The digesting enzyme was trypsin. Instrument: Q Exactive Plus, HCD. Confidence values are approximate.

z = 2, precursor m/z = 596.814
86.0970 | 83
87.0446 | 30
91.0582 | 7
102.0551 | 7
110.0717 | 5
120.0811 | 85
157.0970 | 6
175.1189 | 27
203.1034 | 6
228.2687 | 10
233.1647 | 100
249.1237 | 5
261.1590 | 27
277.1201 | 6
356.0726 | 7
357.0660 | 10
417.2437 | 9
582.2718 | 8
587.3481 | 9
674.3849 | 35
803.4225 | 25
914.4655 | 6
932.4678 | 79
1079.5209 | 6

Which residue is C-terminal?
Arginine, R.

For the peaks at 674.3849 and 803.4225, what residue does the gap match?
A gap of 129.0376 fits glutamate (E), residue mass 129.0426.

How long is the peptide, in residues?
10 amino acid residues.

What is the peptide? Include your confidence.
1. LFEESGIIER 99%

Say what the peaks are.
y(1) (175.1189), y(3) (417.2437), y(5) (587.3481), y(6) (674.3849), y(7) (803.4225), y(8) (932.4678), y(9) (1079.5209), b(2) (261.1590), y(8)-H2O (914.4655), a(2) (233.1647), imm. L/I (86.0970), imm. E (102.0551), imm. F (120.0811)

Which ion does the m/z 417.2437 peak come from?
The signal at m/z 417.2437 is annotated y(3): the last 3 residues (IER), charge 1+.

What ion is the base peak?
m/z 233.1647 is assigned as a(2), that is, the first 2 residues (LF), charge 1+, minus CO.